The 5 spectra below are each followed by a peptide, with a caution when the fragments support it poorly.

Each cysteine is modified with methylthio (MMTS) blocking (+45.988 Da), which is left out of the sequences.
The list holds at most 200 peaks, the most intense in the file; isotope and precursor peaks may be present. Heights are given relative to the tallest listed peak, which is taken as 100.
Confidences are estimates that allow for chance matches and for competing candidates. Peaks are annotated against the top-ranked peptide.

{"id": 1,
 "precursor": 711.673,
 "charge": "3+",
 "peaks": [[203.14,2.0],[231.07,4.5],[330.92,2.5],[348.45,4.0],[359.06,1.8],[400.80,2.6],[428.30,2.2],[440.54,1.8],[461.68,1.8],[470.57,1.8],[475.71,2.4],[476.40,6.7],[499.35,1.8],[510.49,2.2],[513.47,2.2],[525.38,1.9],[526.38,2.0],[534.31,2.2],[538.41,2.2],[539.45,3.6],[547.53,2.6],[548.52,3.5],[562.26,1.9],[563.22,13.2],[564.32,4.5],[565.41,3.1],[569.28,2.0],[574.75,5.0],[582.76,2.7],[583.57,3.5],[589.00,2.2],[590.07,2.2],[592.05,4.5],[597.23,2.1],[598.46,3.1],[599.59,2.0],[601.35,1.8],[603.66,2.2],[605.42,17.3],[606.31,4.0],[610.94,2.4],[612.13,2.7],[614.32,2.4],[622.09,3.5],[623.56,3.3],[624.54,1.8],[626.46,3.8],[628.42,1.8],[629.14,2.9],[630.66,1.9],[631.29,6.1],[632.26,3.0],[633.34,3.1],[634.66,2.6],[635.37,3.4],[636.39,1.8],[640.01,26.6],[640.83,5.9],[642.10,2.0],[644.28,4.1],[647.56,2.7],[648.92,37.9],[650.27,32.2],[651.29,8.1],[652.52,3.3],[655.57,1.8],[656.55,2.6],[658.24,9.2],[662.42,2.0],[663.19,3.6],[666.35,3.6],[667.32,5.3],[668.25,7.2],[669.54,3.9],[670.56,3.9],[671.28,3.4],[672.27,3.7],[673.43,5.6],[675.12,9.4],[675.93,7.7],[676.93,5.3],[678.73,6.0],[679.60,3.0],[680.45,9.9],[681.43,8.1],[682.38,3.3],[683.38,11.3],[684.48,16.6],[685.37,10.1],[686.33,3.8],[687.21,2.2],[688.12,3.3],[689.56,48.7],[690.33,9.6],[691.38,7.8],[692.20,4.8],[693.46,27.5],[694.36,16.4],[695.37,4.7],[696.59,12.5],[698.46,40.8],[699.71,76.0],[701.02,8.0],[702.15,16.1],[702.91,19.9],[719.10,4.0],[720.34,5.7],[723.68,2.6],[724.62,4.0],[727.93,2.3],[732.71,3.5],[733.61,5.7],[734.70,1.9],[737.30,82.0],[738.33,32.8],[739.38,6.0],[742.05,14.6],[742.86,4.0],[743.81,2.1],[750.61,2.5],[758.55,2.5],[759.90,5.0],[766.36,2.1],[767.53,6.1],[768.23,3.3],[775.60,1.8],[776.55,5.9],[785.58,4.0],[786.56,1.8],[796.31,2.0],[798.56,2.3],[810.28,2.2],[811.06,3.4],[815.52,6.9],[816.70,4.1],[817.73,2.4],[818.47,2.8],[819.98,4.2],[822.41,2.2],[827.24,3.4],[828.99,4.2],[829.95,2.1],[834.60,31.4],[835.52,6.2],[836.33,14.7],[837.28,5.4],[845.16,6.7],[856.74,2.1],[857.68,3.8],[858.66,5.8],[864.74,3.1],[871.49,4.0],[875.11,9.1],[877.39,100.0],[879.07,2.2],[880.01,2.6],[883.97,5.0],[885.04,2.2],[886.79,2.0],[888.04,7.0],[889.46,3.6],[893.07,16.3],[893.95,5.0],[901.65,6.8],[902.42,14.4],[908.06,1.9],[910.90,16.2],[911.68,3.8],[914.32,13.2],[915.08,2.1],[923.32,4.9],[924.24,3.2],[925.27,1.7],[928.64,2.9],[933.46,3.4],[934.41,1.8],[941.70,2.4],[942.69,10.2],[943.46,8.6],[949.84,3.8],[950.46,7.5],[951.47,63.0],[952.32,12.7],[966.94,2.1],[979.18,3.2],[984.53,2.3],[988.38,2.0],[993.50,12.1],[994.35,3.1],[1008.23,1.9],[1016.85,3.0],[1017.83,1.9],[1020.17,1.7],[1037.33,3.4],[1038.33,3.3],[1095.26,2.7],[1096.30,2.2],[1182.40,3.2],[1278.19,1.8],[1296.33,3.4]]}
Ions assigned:
563.22 y5
650.27 y6 +S
737.30 y7 +S
836.33 y8 +V
923.32 y9 +S
1182.40 y12 +SGD
951.47 y20++
231.07 b2 +VM
614.32 b6
822.41 b8 +AH
950.46 b10 +GA
605.42 b13++ +SGD
648.92 b14++ +S
698.46 b15++ +V
742.05 b16++ +S
993.50 b21++
640.01 b14-H2O++
689.56 b15-H2O++
893.07 b19++ or y19-H2O++
564.32 y5 isotope
651.29 y6 isotope
738.33 y7 isotope
837.28 y8 isotope
924.24 y9 isotope
Proposed sequence: VMVNGIAHGASGDSVSSSQNSK at M+1 0.99
Mods: none | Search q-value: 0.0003

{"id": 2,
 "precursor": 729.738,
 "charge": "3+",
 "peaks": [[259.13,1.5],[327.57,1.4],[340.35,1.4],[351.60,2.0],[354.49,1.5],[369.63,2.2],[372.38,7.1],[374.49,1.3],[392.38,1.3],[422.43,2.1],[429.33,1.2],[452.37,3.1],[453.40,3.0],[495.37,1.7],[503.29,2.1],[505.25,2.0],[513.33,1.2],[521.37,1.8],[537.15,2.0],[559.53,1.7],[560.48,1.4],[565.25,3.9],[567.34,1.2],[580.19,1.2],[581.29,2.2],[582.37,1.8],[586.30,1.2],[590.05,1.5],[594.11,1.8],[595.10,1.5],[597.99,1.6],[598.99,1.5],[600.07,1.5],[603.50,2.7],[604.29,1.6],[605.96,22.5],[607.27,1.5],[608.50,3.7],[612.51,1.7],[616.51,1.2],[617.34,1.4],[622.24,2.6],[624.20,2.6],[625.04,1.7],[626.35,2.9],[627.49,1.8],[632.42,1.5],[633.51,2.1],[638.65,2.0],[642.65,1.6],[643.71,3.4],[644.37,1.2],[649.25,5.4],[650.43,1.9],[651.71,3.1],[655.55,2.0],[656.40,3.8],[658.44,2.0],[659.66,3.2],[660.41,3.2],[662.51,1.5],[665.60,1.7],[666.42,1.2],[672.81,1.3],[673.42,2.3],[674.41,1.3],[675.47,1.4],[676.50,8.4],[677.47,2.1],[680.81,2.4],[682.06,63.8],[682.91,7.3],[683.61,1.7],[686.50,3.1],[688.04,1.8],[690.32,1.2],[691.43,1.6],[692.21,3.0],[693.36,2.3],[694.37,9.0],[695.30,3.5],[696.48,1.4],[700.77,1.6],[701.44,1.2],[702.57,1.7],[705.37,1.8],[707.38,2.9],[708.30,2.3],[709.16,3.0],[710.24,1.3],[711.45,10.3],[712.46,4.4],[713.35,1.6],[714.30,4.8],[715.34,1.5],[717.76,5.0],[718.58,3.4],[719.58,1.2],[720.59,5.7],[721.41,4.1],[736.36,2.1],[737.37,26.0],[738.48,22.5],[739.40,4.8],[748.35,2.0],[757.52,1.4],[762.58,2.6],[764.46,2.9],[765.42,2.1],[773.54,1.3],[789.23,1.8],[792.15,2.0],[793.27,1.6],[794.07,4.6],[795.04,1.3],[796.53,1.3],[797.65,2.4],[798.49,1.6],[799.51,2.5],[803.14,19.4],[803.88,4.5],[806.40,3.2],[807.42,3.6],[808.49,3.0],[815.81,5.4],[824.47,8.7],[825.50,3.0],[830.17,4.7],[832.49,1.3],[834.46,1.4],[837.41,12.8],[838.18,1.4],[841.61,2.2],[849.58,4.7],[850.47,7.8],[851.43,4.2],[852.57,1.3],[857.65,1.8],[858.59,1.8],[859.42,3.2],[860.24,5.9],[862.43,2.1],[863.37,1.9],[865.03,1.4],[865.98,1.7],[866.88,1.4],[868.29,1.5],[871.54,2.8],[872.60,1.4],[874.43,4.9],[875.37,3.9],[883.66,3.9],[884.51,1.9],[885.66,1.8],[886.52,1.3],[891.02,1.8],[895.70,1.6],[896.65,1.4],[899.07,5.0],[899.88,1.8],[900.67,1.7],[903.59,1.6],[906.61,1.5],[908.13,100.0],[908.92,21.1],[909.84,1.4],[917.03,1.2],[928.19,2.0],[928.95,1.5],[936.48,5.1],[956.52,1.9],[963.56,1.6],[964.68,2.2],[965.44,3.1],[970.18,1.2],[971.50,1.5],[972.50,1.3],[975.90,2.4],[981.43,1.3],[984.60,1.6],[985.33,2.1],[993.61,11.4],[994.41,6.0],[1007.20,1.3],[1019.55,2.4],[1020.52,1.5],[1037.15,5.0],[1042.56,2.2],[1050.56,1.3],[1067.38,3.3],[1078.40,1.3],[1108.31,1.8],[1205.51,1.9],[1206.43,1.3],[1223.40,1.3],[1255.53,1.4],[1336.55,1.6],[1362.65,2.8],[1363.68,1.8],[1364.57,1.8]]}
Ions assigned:
503.29 y4
737.37 y6 +PH
850.47 y7 +L
633.51 y12++
682.06 y13++ +P
803.14 y15++ +EI
908.13 y17++ +PL
605.96 y17+++
993.61 y19++ +GN
1037.15 y20++ +S
711.45 b7
824.47 b8 +I
694.37 b7-NH3
807.42 b8-NH3
695.30 b7-NH3 isotope
712.46 b7 isotope
825.50 b8 isotope
851.43 y7 isotope
Proposed sequence: LSGNPLEIPASGSILPHQLSR at M+1 0.98
Mods: none | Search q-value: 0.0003

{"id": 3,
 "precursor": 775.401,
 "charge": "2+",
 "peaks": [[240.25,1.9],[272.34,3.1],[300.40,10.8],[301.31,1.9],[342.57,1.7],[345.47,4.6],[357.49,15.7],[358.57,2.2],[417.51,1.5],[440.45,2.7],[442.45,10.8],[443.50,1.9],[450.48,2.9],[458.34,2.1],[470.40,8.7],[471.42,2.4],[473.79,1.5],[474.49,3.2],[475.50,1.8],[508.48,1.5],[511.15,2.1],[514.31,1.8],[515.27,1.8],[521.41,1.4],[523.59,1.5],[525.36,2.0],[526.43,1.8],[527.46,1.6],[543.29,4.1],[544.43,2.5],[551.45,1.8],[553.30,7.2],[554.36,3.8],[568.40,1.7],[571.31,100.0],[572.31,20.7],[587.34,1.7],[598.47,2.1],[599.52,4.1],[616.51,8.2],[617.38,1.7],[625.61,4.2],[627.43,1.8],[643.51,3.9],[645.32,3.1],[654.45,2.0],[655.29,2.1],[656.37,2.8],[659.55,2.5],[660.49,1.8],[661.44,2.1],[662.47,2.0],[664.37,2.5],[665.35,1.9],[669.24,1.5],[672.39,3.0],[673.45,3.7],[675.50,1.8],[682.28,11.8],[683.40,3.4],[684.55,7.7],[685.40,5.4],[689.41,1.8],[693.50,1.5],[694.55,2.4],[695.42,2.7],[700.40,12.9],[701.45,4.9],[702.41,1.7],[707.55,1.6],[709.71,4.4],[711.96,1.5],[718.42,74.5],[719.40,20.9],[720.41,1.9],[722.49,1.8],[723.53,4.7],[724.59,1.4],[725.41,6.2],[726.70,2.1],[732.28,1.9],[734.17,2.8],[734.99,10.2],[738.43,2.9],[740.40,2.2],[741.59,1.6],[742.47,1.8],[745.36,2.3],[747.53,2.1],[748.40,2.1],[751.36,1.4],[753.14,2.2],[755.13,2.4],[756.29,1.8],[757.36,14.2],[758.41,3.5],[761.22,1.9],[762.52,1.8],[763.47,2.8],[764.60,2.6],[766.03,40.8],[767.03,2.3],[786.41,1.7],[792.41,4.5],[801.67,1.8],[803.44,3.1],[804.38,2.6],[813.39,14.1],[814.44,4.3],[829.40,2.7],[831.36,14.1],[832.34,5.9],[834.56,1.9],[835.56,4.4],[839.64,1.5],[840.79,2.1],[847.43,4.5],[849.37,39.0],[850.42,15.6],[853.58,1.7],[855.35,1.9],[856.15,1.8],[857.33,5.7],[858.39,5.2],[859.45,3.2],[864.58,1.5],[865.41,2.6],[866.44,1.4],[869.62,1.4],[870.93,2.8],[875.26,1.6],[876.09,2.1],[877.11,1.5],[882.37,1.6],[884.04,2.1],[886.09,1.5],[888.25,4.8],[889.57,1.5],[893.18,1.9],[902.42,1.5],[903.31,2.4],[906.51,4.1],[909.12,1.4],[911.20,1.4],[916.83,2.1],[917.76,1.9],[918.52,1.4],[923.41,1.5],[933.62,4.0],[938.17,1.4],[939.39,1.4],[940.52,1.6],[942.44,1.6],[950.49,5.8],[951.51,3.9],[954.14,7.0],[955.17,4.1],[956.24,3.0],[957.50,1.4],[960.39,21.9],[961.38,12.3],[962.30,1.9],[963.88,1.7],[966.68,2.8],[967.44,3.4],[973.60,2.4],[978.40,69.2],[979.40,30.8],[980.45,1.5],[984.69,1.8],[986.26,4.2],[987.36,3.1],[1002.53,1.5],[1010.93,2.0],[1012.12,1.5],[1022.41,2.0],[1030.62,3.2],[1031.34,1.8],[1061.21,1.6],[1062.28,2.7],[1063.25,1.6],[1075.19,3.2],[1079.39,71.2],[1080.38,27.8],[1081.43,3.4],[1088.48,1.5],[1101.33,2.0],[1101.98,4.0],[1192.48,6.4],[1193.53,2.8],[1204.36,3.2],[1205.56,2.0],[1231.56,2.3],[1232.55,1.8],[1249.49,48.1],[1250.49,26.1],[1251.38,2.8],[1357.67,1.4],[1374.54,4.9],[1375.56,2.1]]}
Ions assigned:
718.42 y6
849.37 y7 +M
978.40 y8 +E
1079.39 y9 +T
1249.49 y11 +GL
300.40 b2 +LW
470.40 b4 +GL
700.40 b6 +TE
831.36 b7 +M
1374.54 b12
1231.56 y11-H2O
616.51 y11-H2O++
682.28 b6-H2O
813.39 b7-H2O
442.45 a4
543.29 a5
571.31 y5 or b5
960.39 b8-H2O or y8-H2O
766.03 p-H2O++
471.42 b4 isotope
683.40 b6-H2O isotope
719.40 y6 isotope
814.44 b7-H2O isotope
850.42 y7 isotope
979.40 y8 isotope
1080.38 y9 isotope
1232.55 y11-H2O isotope
1250.49 y11 isotope
1375.56 b12 isotope
Proposed sequence: LWGLTEMFPEGLR at M+1 0.99
Mods: none | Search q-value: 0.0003

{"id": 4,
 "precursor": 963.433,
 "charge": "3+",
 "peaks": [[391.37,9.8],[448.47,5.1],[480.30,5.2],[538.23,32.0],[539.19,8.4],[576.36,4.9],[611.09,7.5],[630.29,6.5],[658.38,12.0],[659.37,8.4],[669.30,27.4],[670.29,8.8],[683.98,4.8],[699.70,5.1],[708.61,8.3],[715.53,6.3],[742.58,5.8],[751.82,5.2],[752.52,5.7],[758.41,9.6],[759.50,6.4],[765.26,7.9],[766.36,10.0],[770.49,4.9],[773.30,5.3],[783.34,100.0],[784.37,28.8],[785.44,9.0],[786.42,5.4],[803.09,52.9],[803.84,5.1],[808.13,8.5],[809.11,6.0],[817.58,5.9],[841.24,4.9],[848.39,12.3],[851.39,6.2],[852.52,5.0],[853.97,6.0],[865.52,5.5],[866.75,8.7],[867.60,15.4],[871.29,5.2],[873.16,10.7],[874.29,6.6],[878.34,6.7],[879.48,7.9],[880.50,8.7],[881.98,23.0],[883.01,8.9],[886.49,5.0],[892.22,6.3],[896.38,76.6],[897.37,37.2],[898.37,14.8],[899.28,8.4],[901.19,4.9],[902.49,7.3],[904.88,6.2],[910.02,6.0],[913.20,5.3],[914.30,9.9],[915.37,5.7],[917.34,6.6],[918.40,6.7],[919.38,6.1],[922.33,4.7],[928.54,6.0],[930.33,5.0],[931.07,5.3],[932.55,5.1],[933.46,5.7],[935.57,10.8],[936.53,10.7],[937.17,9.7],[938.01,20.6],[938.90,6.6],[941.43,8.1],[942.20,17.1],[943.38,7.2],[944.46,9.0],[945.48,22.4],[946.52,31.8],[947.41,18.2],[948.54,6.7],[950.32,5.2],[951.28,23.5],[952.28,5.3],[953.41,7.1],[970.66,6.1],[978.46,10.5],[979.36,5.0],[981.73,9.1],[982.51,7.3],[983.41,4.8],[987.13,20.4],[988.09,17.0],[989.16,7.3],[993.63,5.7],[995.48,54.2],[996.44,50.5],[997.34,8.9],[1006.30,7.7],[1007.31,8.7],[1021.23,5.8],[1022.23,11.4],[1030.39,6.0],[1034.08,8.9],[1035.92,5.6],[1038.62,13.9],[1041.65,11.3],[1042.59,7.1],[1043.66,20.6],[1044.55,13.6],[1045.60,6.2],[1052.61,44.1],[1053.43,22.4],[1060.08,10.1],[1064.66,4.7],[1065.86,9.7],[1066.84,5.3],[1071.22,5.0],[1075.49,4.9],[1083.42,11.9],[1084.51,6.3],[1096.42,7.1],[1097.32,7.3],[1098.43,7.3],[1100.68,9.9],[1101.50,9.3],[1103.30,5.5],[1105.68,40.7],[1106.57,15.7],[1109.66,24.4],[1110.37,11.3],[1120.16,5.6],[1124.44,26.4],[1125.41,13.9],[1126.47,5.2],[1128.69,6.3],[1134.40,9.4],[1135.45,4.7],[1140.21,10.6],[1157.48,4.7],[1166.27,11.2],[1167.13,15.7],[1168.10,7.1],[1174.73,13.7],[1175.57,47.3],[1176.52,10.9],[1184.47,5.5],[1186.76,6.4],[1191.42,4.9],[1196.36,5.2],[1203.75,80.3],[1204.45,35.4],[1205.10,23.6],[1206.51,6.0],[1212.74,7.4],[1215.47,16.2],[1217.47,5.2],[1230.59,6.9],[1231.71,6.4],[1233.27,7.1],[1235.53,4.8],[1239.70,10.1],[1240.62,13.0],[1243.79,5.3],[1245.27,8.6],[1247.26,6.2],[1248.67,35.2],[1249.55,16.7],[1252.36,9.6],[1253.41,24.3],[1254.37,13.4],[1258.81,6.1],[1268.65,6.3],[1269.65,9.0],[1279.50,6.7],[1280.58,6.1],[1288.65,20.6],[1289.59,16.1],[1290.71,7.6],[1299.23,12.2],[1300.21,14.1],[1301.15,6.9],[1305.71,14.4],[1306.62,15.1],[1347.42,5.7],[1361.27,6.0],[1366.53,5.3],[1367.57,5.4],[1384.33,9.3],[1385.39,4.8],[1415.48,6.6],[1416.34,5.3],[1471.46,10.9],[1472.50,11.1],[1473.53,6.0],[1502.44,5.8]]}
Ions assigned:
538.23 y4
669.30 y5 +M
783.34 y6 +N
896.38 y7 +I
995.48 y8 +V
1124.44 y9 +E
1253.41 y10 +E
1288.65 y22++
630.29 b5
758.41 b6 +K
1083.42 b9 +PLD
1230.59 b10 +M(ox)
881.98 b15++
946.52 b16++ +E
1052.61 b18++ +VI
1109.66 b19++ +N
1248.67 b21++ +MF
1299.23 b22++ +T
978.46 y8-NH3
1235.53 y10-H2O
1239.70 b21-H2O++
539.19 y4 isotope
670.29 y5 isotope
784.37 y6 isotope
897.37 y7 isotope
979.36 y8-NH3 isotope
1084.51 b9 isotope
1125.41 y9 isotope
1231.71 b10 isotope
1254.37 y10 isotope
Proposed sequence: FYFGDKPLDM(ox)NASMEEVINMFTDR at M+2 0.75; alternatively FYFGDKPLDM(ox)N(deam)ASMEEVINMFTDR at M+1 0.10; alternatively FYFGDKPLDMNASM(ox)EEVINMFTDR at M+2 0.10

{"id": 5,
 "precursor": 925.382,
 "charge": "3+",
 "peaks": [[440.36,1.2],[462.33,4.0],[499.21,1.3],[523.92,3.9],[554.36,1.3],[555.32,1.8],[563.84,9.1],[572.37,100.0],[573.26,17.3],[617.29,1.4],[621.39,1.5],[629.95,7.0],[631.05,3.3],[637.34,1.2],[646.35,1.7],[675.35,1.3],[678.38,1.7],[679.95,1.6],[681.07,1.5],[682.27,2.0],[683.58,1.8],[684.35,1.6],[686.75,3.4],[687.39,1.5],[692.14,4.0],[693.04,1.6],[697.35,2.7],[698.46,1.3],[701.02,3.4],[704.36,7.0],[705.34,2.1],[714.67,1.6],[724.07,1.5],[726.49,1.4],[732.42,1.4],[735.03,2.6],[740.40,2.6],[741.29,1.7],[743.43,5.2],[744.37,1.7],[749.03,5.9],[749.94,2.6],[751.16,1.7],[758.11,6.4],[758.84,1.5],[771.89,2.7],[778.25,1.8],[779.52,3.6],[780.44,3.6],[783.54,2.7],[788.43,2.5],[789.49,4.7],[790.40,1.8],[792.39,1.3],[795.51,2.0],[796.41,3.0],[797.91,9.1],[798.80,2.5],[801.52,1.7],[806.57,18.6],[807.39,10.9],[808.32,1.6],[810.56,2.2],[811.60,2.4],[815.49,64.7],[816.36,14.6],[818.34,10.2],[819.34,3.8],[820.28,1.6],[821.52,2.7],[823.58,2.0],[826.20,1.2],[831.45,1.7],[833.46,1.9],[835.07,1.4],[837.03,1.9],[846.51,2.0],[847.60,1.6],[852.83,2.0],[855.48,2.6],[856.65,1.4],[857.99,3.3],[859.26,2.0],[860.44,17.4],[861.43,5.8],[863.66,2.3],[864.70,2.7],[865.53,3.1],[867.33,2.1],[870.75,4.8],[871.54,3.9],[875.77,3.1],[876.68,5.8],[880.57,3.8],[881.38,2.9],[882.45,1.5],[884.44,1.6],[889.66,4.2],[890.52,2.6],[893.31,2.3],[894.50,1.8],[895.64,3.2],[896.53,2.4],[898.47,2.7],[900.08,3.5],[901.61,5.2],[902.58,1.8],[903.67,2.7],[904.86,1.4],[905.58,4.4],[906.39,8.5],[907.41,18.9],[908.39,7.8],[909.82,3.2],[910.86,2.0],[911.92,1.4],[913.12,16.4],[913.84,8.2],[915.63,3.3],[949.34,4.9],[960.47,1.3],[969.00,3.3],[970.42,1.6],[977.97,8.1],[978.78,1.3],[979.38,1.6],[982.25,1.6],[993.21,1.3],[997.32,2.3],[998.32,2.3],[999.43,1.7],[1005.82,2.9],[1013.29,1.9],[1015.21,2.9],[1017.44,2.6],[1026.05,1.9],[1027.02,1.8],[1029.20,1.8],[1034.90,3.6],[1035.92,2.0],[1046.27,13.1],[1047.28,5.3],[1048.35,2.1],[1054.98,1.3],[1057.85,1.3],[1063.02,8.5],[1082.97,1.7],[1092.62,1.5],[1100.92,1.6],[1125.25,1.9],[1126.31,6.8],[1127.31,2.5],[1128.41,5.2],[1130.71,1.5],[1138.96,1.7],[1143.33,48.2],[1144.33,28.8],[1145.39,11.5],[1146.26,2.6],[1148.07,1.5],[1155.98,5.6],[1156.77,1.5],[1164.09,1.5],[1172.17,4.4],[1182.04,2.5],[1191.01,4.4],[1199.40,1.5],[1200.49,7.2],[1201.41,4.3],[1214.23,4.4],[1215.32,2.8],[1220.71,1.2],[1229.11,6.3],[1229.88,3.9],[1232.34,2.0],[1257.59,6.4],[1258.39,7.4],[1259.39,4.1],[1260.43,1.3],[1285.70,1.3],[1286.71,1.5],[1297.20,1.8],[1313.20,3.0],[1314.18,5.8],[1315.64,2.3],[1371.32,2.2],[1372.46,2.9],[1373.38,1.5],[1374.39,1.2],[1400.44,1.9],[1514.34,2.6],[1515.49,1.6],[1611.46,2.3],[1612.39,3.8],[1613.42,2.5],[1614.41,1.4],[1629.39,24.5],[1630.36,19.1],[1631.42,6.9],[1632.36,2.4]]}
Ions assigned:
818.34 y8
1046.27 y10 +PM
1143.33 y11 +P
572.37 y11++
1258.39 y12 +D
1372.46 y13 +N
1005.82 y18++
1063.02 y19++ +N
1128.41 y20++ +M
1214.23 b14
1514.34 b16 +WN
1629.39 b17 +D
815.49 b17++
863.66 b18++ +P
977.97 b20++ +PM
806.57 b17-H2O++ or b17-NH3++
819.34 y8 isotope
1047.28 y10 isotope
1144.33 y11 isotope
1215.32 b14 isotope
1259.39 y12 isotope
1373.38 y13 isotope
1515.49 b16 isotope
1630.36 b17 isotope
Proposed sequence: SGGGGGGSMNNHSNWNDPPMNNQSGGNK at M+2 0.99
Mods: none | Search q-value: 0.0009

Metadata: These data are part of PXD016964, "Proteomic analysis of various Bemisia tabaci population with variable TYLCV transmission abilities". Sampled organism(s): Bemisia tabaci. The sample: material: whole adult insects; medium: cotton seedlings. The protease here was trypsin. The data come from LTQ Orbitrap Velos. Fragment m/z values are accurate only to about 0.5.